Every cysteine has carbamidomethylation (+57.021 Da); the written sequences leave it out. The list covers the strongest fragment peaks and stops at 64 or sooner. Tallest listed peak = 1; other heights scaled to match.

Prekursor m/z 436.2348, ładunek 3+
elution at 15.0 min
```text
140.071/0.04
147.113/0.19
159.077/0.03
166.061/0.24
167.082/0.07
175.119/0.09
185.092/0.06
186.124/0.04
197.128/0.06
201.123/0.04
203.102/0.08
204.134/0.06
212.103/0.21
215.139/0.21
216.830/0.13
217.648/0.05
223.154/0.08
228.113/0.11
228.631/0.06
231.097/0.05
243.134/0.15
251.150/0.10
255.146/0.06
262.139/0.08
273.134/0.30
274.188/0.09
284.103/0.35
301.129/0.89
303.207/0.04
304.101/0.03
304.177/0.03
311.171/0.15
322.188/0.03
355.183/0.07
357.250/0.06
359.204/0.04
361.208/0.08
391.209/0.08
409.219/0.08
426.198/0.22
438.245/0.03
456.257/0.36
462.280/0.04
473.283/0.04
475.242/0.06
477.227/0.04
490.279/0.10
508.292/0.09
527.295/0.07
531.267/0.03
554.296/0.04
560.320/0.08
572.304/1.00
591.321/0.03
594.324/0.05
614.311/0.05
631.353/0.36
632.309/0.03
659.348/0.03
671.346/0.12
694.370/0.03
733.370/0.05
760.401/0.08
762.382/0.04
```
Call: HIASVQGSAPSPR
Conf.: 0.99
Molecular formula: C55H91N19O18
Monoisotopic mass: 1305.6789 Da
Intensity explained: 19%
Bonds covered: 9 of 12
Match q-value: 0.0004
Protein match: E3 SUMO-protein ligase RanBP2 (RANBP2, A0A3Q1LLS4)
Position in protein: 93-105
Taxon: Bos taurus
Observed mass: 1305.683 Da
Residues whose order the peaks leave open: H1-I2, G7-S8, S11-P12
Peak assignments: 456.257 = y4, 671.346 = y7, 251.150 = b2, 490.279 = b5-H2O, 175.119 = y1, 508.292 = b5, 223.154 = a2, 409.219 = b4, 391.209 = b4-H2O, 527.295 = y5, 228.631 = y4²⁺, 255.146 = y2-NH3, 762.382 = b8-H2O, 359.204 = y3, 322.188 = b3, 304.177 = b3-H2O, 438.245 = y4-H2O

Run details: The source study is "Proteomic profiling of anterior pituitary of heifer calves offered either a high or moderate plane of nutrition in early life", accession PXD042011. Biological source: Bos taurus. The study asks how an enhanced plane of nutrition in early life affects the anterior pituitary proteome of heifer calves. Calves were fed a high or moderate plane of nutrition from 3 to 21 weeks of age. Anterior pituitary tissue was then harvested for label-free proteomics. Experimental condition: material: anterior pituitary; treatment: high plane of nutrition; time: 21 weeks of age. Digestion enzyme: trypsin. Measured on Q Exactive HF (HCD).